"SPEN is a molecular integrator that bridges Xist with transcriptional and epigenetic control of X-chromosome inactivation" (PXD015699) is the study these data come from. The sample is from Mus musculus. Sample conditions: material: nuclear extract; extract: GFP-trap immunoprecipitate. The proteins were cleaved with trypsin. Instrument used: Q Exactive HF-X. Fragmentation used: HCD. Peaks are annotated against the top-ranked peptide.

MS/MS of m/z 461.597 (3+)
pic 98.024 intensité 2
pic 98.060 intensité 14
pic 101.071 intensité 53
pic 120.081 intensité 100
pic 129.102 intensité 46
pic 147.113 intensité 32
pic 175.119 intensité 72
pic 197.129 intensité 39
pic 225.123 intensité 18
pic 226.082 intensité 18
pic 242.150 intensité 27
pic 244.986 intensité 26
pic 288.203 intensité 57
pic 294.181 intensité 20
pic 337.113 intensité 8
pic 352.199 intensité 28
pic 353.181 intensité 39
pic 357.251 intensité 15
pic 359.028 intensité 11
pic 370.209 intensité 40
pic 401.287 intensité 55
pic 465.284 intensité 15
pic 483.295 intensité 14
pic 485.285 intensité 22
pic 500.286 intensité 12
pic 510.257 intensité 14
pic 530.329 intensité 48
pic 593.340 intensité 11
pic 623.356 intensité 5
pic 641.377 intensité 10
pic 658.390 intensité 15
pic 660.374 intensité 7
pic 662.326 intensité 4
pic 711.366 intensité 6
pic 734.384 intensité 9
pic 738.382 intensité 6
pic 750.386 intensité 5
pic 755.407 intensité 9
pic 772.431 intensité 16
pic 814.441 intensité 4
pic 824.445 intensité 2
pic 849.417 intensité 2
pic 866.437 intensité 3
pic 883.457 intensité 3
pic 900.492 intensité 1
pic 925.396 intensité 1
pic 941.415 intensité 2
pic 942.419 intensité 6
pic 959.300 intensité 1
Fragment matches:
y1: 175.119
y2: 288.203
y3: 401.287
y4: 530.329
y5: 658.390
y6: 772.431
y7: 900.492
b2: 242.150
b3: 370.209
b4: 483.295
y6-NH3: 755.407
y7-NH3: 883.457
b2-NH3: 225.123
b3-H2O: 352.199
b3-NH3: 353.181
b4-H2O: 465.284
b5-H2O: 593.340
a1: 101.071
Best match: QLQLQNQEILR (prob. 99%)
Molecular formula: C59H103N19O19; Cleavages seen: 9 of 10; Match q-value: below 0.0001; Precursor neutral mass: 1381.769 Da; Residues whose order the peaks leave open: Q1-L2